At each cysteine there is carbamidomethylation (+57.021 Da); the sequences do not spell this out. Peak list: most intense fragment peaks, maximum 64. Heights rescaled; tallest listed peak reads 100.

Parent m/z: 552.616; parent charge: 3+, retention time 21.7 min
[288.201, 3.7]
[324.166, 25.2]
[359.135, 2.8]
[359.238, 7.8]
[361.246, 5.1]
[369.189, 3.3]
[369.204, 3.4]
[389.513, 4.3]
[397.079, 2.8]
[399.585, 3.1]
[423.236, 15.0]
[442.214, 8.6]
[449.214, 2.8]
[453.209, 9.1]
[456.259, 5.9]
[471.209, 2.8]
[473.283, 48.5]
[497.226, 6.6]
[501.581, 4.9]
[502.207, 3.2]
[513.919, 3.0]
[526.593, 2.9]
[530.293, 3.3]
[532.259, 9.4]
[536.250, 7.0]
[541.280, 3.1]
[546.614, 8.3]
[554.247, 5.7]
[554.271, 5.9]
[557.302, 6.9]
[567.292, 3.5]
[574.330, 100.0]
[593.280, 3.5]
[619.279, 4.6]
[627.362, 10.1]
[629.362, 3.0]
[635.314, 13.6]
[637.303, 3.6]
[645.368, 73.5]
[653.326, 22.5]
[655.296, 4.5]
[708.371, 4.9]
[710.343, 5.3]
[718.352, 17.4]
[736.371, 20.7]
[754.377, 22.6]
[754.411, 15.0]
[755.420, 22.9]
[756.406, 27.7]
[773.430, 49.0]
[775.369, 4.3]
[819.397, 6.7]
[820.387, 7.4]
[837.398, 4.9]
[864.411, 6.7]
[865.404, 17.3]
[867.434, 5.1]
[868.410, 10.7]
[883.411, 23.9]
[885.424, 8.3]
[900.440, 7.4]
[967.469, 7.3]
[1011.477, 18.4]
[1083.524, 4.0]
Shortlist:
1. VSHVETTEQATNALR (almost certain)
Mods: none
Formula: C68H114N22O26
Share of listed intensity explained: 72%
Bonds covered: 10 of 14
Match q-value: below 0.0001
Protein: Transcriptional regulatory protein FlbD (flbD, P17899)
Position in protein: 27-41
Precursor neutral mass: 1654.826 Da
Ion assignments:
[288.201, 3.7] = y2+
[324.166, 25.2] = b3+
[359.135, 2.8] = ?
[359.238, 7.8] = y3+
[361.246, 5.1] = ?
[369.189, 3.3] = ?
[369.204, 3.4] = ?
[389.513, 4.3] = ?
[397.079, 2.8] = ?
[399.585, 3.1] = ?
[423.236, 15.0] = b4+
[442.214, 8.6] = b8++
[449.214, 2.8] = ?
[453.209, 9.1] = internal SHVE
[456.259, 5.9] = y4-NH3+
[471.209, 2.8] = ?
[473.283, 48.5] = y4+
[497.226, 6.6] = b9-H2O++
[501.581, 4.9] = ?
[502.207, 3.2] = ?
[513.919, 3.0] = ?
[526.593, 2.9] = ?
[530.293, 3.3] = ?
[532.259, 9.4] = ?
[536.250, 7.0] = ?
[541.280, 3.1] = ?
[546.614, 8.3] = parent-H2O+++
[554.247, 5.7] = ?
[554.271, 5.9] = ?
[557.302, 6.9] = y5-NH3+
[567.292, 3.5] = ?
[574.330, 100.0] = y5+
[593.280, 3.5] = ?
[619.279, 4.6] = ?
[627.362, 10.1] = y6-H2O+
[629.362, 3.0] = ?
[635.314, 13.6] = b6-H2O+
[637.303, 3.6] = ?
[645.368, 73.5] = y6+
[653.326, 22.5] = b6+
[655.296, 4.5] = ?
[708.371, 4.9] = ?
[710.343, 5.3] = ?
[718.352, 17.4] = ?
[736.371, 20.7] = b7-H2O+
[754.377, 22.6] = b7+
[754.411, 15.0] = ?
[755.420, 22.9] = y7-H2O+
[756.406, 27.7] = y7-NH3+
[773.430, 49.0] = y7+
[775.369, 4.3] = ?
[819.397, 6.7] = ?
[820.387, 7.4] = ?
[837.398, 4.9] = ?
[864.411, 6.7] = ?
[865.404, 17.3] = b8-H2O+
[867.434, 5.1] = ?
[868.410, 10.7] = ?
[883.411, 23.9] = b8+
[885.424, 8.3] = ?
[900.440, 7.4] = ?
[967.469, 7.3] = ?
[1011.477, 18.4] = b9+
[1083.524, 4.0] = ?

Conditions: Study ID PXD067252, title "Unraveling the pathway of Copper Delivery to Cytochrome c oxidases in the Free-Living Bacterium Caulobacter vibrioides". This one is from Caulobacter vibrioides NA1000. The digestion used trypsin. The measurements were made on timsTOF Pro.